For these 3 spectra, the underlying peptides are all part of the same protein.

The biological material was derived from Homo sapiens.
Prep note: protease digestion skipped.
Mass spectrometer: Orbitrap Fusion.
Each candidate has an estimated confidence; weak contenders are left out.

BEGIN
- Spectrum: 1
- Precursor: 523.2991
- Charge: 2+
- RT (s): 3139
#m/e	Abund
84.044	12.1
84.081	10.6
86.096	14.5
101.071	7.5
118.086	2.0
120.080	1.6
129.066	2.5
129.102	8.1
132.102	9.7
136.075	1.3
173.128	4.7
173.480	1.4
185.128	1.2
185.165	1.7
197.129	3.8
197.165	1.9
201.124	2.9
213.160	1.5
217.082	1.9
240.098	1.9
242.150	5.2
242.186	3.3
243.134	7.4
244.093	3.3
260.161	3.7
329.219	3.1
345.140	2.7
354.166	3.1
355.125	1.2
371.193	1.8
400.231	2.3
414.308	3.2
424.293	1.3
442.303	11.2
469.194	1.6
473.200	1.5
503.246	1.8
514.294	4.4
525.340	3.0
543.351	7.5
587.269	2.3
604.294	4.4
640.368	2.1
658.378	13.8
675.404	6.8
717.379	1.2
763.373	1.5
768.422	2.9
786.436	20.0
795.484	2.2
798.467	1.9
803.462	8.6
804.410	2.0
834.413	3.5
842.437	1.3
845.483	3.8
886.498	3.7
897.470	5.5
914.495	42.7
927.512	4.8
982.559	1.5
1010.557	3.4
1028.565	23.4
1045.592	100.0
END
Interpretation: KLSITDQQL (0.99)
Peak labels: immonium Q-17 84.04, immonium K-17 84.08, immonium L/I 86.10, immonium Q 101.07, y1 132.10, y2-18 242.15, b2 242.19, y2-17 243.13, y2 260.16, b3 329.22, int(TDQ) 345.14, y3-17 371.19, a4 414.31, b4-18 424.29, b4 442.30, int(TDQQ) 473.20, y4 503.25, prec-18^2 514.29, b5-18 525.34, b5 543.35, y5-17 587.27, y5 604.29, b6-18 640.37, b6 658.38, y6 717.38, b7-18 768.42, b7 786.44, y7 804.41, a8 886.50, b8-17 897.47, b8 914.50, prec 1045.59

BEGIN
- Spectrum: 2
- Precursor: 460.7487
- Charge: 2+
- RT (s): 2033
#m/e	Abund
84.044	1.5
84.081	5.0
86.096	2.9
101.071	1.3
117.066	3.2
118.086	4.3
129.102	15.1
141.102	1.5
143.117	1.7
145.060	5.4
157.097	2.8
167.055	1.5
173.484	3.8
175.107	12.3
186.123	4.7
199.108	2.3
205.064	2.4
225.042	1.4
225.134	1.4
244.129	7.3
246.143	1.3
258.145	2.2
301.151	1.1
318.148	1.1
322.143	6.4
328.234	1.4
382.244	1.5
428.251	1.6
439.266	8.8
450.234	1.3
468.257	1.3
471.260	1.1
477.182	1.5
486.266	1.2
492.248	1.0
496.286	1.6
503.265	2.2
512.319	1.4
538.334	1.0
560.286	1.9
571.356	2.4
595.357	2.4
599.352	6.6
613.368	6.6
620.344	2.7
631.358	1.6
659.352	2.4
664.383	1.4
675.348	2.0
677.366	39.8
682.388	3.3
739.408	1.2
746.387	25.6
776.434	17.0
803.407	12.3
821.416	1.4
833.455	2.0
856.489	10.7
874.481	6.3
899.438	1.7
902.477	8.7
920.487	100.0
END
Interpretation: SGVGKGIM(ox)GV (0.99)
Peak labels: immonium K-17 84.08, immonium L/I 86.10, a2 117.07, y1 118.09, b2 145.06, y2-18 157.10, y2 175.11, int(GK) 186.12, int(M(ox)G) 205.06, b3 244.13, y3-64 258.15, b4 301.15, int(GIM(ox)) 318.15, y3 322.14, y5-64 428.25, b6-18 468.26, b6 486.27, y5 492.25, a7 571.36, b7 599.35, y7-64 613.37, y6 620.34, y7 677.37, b8-64 682.39, b9-64 739.41, b8 746.39, y8 776.43, b9 803.41, y9 833.46, prec 920.49

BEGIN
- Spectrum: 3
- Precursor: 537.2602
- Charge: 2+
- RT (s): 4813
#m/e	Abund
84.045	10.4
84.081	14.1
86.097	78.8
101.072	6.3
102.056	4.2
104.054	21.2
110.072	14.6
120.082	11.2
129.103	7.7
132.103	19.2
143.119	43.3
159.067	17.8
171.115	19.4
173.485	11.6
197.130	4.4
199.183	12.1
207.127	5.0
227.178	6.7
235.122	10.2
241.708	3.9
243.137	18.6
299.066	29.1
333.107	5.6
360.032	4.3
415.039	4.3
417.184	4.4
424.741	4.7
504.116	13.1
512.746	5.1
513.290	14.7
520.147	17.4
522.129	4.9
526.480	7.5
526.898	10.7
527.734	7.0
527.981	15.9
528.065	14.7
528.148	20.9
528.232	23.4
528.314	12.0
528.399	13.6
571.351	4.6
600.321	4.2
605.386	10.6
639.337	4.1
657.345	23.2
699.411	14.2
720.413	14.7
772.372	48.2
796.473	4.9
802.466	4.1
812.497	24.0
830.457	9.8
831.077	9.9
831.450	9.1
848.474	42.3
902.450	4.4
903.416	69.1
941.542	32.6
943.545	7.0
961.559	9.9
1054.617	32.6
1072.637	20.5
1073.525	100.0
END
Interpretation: GLMDGSPHFL (0.99)
Peak labels: immonium L/I 86.10, immonium M 104.05, immonium H 110.07, immonium F 120.08, y1 132.10, a2 143.12, b2 171.12, b4 417.18, y4 513.29, y5 600.32, y6-18 639.34, y6 657.35, y7 772.37, y8 903.42, prec 1073.53
Likely also present: ILQDGRIFI (2+, m/z 537.82): b2 227.18, y5 605.39, y6 720.41, b7 796.47, y7 848.47, b8 943.55, y8 961.56

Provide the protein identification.
Intermembrane lipid transfer protein VPS13B (VPS13B, Q7Z7G8).